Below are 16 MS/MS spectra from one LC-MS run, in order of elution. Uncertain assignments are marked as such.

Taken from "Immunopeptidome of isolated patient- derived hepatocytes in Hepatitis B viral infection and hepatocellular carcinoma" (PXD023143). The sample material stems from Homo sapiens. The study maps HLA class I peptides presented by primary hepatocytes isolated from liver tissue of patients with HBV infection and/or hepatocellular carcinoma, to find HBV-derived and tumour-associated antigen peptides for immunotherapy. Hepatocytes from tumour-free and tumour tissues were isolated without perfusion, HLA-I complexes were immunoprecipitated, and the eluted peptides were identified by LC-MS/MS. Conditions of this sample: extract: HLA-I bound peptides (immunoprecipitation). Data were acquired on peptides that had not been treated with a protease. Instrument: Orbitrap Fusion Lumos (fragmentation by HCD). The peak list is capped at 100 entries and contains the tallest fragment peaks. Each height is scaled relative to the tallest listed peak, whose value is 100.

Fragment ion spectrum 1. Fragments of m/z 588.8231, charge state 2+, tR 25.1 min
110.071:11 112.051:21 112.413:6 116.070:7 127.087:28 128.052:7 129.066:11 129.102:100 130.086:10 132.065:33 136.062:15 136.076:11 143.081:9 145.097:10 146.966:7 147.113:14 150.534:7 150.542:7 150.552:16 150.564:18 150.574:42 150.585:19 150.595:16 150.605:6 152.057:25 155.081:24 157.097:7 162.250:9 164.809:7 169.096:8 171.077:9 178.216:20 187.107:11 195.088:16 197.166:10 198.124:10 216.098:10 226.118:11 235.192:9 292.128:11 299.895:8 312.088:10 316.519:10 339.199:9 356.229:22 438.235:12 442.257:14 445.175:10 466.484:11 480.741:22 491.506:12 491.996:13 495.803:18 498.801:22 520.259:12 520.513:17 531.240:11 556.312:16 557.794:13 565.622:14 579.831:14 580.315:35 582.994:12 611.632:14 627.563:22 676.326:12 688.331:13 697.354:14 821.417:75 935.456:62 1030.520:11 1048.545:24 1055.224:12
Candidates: unassigned

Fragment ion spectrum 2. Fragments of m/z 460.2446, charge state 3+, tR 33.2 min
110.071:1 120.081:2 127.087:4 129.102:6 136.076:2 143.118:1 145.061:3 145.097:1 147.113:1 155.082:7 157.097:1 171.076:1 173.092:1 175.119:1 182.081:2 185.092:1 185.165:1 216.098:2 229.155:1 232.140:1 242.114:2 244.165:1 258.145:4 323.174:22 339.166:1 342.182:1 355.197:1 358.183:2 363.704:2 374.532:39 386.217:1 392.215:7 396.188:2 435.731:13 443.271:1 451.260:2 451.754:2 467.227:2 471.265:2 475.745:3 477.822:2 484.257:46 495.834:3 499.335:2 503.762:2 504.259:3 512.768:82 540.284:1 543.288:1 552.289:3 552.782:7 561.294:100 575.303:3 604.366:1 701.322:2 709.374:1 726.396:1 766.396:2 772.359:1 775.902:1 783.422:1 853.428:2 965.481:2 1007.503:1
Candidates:
  LGSPGPGSRRGGSPP	highly likely
  LGSPGPSGRRGGSPP	less likely
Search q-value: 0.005
Ions assigned for the first candidate:
  127.087 PG-CO internal
  143.118 a2
  145.061 GS internal
  155.082 PG internal
  157.097 SP-CO internal
  185.092 SP internal
  242.114 GSP internal
  258.145 b3
  339.166 y4-H2O
  355.197 b4
  358.183 RGGS internal
  363.704 y7²⁺
  374.532 y12³⁺
  396.188 y5-H2O
  435.731 y9²⁺
  475.745 y10-NH3²⁺
  484.257 y10²⁺
  503.762 y11-H2O²⁺
  504.259 y11-NH3²⁺
  512.768 y11²⁺
  540.284 b12²⁺
  552.289 y6-H2O
  552.782 y12-NH3²⁺
  561.294 y12²⁺
  709.374 y7-NH3
  726.396 y7
  853.428 y9-NH3
  1007.503 y11-NH3

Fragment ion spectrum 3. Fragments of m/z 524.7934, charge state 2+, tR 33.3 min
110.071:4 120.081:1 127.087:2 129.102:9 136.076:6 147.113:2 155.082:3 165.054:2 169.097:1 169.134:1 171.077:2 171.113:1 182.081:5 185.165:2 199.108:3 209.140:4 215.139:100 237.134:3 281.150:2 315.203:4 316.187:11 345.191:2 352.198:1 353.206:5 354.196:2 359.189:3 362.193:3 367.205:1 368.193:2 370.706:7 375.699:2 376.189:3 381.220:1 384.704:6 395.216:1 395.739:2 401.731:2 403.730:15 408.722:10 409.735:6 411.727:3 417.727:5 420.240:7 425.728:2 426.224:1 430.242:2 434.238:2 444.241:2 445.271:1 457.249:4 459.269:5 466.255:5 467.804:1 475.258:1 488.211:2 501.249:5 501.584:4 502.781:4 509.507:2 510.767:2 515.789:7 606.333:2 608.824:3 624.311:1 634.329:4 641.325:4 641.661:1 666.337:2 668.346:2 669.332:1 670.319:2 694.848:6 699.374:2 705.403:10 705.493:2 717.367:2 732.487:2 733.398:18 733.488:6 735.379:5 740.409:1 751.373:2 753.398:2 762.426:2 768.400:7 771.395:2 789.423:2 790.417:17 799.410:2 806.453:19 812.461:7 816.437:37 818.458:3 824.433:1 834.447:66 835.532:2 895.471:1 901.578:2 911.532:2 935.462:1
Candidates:
  REKGYVTPV	more likely than not
Ions assigned:
  136.076 imm. Y
  171.113 TP-CO internal
  199.108 TP internal
  215.139 y2
  316.187 y3
  367.205 b6²⁺
  408.722 b7-H2O²⁺
  417.727 b7²⁺
  457.249 b8-H2O²⁺
  466.255 b8²⁺
  515.789 precursor-H2O²⁺
  606.333 a5
  634.329 b5
  705.403 a6
  733.398 b6
  806.453 a7
  816.437 b7-H2O
  834.447 b7

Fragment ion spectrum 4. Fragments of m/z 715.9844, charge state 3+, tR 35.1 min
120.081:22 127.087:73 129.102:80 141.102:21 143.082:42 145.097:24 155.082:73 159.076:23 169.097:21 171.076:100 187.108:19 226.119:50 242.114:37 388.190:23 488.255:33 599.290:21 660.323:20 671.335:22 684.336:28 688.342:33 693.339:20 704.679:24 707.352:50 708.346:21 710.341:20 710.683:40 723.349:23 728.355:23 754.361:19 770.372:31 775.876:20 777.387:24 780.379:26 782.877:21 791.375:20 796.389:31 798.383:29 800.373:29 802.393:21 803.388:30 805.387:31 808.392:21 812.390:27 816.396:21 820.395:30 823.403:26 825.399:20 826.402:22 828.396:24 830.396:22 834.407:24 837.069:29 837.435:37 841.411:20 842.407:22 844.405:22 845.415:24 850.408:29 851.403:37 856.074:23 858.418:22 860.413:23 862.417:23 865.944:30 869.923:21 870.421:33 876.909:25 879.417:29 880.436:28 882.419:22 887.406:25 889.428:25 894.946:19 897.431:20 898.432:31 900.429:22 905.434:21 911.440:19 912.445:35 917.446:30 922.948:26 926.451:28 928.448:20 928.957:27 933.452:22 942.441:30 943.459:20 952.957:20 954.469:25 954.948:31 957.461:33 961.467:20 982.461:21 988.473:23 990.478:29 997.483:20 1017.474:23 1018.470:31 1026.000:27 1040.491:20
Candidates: no peptide assigned

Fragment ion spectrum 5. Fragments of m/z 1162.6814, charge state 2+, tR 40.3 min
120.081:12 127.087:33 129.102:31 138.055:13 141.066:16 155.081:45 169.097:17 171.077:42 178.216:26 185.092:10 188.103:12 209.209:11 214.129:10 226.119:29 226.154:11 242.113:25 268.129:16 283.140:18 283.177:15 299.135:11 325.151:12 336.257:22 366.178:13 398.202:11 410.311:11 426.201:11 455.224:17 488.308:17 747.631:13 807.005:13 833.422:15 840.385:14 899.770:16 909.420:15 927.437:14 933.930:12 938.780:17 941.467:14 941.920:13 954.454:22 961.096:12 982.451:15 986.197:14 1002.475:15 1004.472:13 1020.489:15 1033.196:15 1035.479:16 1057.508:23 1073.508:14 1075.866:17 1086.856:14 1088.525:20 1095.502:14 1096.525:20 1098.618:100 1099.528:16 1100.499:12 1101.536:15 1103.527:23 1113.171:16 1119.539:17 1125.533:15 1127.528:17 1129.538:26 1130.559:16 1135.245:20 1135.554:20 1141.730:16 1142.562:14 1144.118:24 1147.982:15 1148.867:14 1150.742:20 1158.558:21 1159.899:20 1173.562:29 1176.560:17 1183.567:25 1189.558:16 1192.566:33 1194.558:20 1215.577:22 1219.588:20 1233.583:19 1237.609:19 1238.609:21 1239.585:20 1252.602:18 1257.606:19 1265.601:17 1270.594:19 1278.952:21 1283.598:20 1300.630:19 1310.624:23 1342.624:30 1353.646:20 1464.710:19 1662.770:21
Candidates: unidentified

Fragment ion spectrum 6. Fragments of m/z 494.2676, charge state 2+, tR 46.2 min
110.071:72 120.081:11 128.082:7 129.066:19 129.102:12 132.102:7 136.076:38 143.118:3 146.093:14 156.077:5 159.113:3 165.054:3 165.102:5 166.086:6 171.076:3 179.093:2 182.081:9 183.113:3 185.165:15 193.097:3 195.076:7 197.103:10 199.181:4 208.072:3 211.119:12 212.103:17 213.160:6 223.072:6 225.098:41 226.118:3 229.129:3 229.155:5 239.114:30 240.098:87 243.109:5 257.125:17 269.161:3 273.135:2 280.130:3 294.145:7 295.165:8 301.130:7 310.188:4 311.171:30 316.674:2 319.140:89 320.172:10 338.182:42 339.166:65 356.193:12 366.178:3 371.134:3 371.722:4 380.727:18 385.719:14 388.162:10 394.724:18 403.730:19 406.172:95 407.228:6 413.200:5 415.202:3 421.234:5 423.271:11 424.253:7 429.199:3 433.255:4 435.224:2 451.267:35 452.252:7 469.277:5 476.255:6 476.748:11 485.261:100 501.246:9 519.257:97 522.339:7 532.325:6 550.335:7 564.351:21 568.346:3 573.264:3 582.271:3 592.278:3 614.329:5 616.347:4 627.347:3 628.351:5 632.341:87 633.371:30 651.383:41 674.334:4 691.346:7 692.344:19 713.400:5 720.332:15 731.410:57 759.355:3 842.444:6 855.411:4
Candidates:
  QQVYISHL	highly likely
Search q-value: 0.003
Ions assigned:
  110.071 imm. H
  132.102 y1
  136.076 imm. Y
  197.103 SH-CO internal
  225.098 SH internal
  229.129 a2
  239.114 b2-H2O
  240.098 b2-NH3
  257.125 b2
  269.161 y2
  316.674 y5²⁺
  338.182 b3-H2O
  339.166 b3-NH3
  356.193 b3
  421.234 y7-H2O²⁺
  451.267 y4-H2O
  469.277 y4
  485.261 precursor-H2O²⁺
  501.246 b4-H2O
  519.257 b4
  614.329 b5-H2O
  632.341 b5
  713.400 y6-H2O
  731.410 y6
  842.444 y7-NH3

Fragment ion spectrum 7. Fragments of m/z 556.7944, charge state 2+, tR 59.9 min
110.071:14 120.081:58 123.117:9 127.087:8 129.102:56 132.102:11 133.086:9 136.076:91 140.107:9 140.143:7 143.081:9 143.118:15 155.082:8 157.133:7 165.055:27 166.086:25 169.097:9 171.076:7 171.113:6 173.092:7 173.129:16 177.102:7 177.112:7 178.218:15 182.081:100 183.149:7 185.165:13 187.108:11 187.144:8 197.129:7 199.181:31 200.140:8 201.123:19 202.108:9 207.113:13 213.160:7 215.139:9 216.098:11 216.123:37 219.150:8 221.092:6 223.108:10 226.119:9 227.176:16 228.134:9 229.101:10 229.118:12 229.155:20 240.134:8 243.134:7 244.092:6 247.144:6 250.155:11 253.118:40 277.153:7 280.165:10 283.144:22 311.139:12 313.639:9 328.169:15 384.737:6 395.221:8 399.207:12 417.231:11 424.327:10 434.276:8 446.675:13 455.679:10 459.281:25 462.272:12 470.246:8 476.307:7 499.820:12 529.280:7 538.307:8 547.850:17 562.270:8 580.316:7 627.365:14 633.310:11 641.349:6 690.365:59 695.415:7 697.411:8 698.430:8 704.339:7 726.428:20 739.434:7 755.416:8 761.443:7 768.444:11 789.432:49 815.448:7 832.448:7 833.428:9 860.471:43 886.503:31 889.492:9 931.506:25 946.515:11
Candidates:
  KVAYPMVAAY	highly likely
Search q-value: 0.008
Ions assigned:
  136.076 imm. Y
  182.081 y1
  253.118 y2
  280.165 b5²⁺
  328.169 PMV internal
  395.221 b7²⁺
  399.207 PMVA internal
  434.276 a4
  462.272 b4
  470.246 PMVAA internal
  690.365 b6
  761.443 a7
  789.432 b7
  860.471 b8
  931.506 b9

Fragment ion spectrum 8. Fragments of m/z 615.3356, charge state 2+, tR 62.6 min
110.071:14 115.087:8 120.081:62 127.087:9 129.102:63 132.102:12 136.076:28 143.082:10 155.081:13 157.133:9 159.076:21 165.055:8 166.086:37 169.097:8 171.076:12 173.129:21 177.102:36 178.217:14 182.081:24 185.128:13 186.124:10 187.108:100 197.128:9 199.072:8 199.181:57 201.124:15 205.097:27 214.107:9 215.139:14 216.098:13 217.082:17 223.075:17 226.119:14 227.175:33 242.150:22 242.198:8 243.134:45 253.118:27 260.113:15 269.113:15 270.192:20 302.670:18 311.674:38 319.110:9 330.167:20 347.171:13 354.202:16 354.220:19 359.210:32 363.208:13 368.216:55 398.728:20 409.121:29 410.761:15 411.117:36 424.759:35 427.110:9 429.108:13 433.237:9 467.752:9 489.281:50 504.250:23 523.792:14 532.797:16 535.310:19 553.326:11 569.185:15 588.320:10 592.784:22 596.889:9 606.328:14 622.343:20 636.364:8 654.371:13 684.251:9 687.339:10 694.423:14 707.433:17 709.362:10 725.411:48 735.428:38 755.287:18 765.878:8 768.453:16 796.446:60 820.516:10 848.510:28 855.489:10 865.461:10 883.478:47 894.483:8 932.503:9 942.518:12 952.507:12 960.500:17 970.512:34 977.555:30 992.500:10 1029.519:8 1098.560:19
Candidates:
  RIPWTAASSQL	almost certain
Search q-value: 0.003
Ions assigned:
  132.102 y1
  242.150 y2-H2O
  242.198 a2
  243.134 y2-NH3
  270.192 b2
  330.167 y3-NH3
  354.202 b6-H2O²⁺
  363.208 b6²⁺
  398.728 b7²⁺
  433.237 b8-H2O²⁺
  535.310 b4-H2O
  553.326 b4
  606.328 precursor-H2O²⁺
  636.364 b5-H2O
  654.371 b5
  725.411 b6
  768.453 a7
  796.446 b7
  855.489 a8
  865.461 b8-H2O
  883.478 b8
  942.518 a9
  952.507 b9-H2O
  970.512 b9
  1098.560 b10

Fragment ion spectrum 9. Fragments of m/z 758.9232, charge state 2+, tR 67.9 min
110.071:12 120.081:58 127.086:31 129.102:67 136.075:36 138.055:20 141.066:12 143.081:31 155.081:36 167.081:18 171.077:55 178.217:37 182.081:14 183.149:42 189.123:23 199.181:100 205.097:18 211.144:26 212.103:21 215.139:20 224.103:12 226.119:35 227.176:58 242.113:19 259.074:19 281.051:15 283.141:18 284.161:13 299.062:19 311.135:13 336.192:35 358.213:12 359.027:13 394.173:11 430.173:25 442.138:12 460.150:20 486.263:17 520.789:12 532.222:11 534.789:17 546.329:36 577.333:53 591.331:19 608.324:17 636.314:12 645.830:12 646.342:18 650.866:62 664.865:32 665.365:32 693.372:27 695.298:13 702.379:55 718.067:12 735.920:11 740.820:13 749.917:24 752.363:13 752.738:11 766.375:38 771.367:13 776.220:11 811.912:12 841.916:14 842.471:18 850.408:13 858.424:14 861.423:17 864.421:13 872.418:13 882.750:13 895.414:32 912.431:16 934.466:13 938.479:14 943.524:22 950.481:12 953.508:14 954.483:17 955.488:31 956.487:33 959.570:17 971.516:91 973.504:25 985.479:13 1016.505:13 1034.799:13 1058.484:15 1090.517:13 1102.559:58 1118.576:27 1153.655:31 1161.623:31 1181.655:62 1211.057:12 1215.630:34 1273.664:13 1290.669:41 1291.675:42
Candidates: no reliable match

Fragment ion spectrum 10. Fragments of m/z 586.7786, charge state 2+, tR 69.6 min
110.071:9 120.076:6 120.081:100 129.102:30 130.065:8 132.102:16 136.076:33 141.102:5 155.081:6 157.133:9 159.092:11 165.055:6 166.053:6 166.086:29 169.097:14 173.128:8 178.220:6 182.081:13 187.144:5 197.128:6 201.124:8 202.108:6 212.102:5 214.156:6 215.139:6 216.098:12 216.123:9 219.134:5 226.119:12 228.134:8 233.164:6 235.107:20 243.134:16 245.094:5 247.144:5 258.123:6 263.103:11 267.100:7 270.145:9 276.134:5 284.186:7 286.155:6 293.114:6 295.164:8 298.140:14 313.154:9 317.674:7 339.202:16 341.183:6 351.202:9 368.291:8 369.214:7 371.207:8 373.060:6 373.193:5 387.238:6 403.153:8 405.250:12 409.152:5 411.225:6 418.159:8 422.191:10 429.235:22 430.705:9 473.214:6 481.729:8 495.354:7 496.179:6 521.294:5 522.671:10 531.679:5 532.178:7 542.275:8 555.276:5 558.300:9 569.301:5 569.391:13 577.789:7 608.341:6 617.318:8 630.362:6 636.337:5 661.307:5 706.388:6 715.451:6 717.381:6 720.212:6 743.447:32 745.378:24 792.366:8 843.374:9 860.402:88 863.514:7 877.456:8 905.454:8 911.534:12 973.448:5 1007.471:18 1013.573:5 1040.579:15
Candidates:
  AQRNFQDFF	more likely than not
Ions assigned:
  120.081 imm. F
  166.086 y1
  313.154 y2
  373.193 b6²⁺
  422.191 b7-NH3²⁺
  430.705 b7²⁺
  617.318 b5
  717.381 a6
  745.378 b6
  843.374 b7-NH3
  860.402 b7
  973.448 y7
  1007.471 b8

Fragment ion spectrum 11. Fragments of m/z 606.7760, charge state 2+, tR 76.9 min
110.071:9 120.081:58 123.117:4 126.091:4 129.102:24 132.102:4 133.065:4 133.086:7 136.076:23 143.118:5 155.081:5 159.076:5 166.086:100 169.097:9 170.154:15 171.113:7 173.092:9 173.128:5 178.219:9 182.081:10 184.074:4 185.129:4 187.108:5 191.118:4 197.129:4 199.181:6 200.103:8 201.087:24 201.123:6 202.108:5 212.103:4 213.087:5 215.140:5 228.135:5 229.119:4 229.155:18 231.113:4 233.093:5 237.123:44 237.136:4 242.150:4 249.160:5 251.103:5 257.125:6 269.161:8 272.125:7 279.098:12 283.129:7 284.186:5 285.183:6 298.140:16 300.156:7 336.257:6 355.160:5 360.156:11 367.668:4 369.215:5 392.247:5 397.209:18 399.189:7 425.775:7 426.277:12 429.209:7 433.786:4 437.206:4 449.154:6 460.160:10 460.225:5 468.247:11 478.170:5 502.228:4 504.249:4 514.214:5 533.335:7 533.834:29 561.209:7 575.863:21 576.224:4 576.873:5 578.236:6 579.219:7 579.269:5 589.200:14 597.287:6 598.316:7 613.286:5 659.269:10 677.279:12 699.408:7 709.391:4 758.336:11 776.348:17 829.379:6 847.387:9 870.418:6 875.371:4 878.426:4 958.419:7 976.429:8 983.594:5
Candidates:
  QLELSEM(+15.99)EAF	less likely
  LSITEGMDEAF	less likely
Ions assigned for the first candidate:
  120.081 imm. F
  166.086 y1
  237.123 y2
  242.150 b2
  829.379 b7-H2O
  847.387 b7
  958.419 b8-H2O
  976.429 b8

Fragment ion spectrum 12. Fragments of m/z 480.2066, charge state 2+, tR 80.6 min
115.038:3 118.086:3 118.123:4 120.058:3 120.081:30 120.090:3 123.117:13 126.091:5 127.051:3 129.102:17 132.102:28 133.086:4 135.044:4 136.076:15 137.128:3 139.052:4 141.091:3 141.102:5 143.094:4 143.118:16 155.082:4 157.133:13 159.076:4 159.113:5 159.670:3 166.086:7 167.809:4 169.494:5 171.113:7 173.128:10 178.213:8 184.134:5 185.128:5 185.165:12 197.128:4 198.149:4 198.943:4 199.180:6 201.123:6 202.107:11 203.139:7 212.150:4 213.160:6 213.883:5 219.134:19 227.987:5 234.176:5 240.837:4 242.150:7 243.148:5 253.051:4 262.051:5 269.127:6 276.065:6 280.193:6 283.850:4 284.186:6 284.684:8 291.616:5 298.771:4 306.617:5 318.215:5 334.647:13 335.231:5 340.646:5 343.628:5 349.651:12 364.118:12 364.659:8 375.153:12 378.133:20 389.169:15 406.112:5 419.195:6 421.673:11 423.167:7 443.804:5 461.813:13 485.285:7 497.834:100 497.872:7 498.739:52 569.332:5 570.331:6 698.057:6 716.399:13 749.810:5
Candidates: unknown

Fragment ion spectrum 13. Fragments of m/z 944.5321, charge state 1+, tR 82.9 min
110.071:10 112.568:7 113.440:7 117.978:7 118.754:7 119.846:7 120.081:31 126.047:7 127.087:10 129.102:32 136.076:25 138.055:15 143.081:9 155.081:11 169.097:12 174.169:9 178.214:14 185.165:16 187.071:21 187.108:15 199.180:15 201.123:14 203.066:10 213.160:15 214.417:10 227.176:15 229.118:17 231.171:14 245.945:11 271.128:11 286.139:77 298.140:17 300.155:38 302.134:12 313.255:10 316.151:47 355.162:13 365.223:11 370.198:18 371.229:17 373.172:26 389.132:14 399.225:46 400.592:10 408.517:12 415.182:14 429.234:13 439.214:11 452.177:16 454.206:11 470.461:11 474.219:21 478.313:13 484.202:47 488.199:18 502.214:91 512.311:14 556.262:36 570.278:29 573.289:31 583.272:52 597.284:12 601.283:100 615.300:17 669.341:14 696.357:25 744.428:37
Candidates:
  SDIGEVILV	highly likely
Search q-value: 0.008
Ions assigned:
  203.066 b2
  213.160 y2-H2O
  231.171 y2
  286.139 DIG internal
  300.155 IGE internal
  316.151 b3
  355.162 b4-H2O
  373.172 b4
  399.225 IGEV internal
  415.182 DIGE internal
  474.219 a5
  484.202 b5-H2O
  502.214 b5
  573.289 a6
  583.272 b6-H2O
  601.283 b6
  696.357 b7-H2O

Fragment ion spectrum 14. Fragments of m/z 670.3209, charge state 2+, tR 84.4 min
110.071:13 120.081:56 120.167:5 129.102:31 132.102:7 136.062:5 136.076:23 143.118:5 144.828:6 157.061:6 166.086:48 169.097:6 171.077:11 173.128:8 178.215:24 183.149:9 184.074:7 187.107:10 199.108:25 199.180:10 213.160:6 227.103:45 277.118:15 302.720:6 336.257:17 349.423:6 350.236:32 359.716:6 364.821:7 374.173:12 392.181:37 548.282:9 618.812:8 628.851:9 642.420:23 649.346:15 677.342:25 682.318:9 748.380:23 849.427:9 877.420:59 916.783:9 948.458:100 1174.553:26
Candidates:
  (-17.03)-QFAPIHAEAPEF	highly likely
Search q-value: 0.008
Ions assigned:
  110.071 imm. H
  120.081 imm. F
  166.086 y1
  169.097 AP internal
  199.108 PE-CO internal
  227.103 PE internal
  277.118 y2-H2O
  374.173 y3-H2O
  392.181 y3
  548.282 PIHAE internal
  649.346 a6
  677.342 b6
  748.380 b7
  849.427 a8
  877.420 b8
  948.458 b9
  1174.553 b11

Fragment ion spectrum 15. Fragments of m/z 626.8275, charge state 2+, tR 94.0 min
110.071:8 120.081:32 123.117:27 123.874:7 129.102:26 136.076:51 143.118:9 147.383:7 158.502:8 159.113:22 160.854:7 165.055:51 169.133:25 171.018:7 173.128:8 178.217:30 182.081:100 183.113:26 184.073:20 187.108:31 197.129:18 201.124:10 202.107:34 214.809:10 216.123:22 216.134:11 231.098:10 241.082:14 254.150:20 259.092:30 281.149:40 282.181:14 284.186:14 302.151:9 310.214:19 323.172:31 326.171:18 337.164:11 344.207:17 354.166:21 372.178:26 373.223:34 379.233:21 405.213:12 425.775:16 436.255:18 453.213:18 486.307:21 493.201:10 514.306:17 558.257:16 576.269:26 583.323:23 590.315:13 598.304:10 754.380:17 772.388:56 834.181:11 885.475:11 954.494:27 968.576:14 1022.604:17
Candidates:
  EEIFGPVLSVY	almost certain
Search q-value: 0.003
Ions assigned:
  120.081 imm. F
  136.076 imm. Y
  182.081 y1
  231.098 a2
  241.082 b2-H2O
  254.150 GPV internal
  259.092 b2
  281.149 y2
  302.151 FGP internal
  310.214 PVL internal
  354.166 b3-H2O
  372.178 b3
  558.257 b5-H2O
  576.269 b5
  754.380 b7-H2O
  772.388 b7
  885.475 b8
  954.494 b9-H2O

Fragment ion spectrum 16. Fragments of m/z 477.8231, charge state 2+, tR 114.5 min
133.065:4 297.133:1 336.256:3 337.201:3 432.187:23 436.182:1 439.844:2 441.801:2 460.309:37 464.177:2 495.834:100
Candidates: no peptide assigned